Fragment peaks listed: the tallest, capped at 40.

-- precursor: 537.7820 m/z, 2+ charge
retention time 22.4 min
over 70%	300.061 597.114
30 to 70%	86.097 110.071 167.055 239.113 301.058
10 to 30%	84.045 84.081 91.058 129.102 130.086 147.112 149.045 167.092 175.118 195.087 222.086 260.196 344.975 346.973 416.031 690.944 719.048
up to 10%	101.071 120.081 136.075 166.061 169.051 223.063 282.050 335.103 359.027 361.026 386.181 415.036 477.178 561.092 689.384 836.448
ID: THFTEAQIK, probability 0.99
Theoretical neutral mass: 1073.5506 Da
Precursor mass error: -1.0 ppm
Explained intensity: 35%
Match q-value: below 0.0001
Protein match: Putative neuronal calcium sensor (G4V5N3)
Position in protein: 22-30
Observed mass: 1073.549 Da
Order taken from the database: T1-H2, T4-Q7
Fragment matches: 110.071 [imm. H], 86.097 [imm. L/I], 239.113 [b2], 129.102 [y1-H2O], 84.081 [imm. K-NH3], 147.112 [y1], 130.086 [y1-NH3], 260.196 [y2], 84.045 [imm. E-H2O], 836.448 [y7], 120.081 [imm. F], 101.071 [imm. Q], 386.181 [b3], 689.384 [y6]

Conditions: The sample derives from Schistosoma mansoni. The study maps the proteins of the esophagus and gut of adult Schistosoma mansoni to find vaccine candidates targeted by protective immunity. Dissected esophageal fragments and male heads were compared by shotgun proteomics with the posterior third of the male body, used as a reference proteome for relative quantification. Experimental condition: material: male posterior third (back end); time: adult, 45 days after mouse infection; sex: male. Peptides were generated by digestion with trypsin.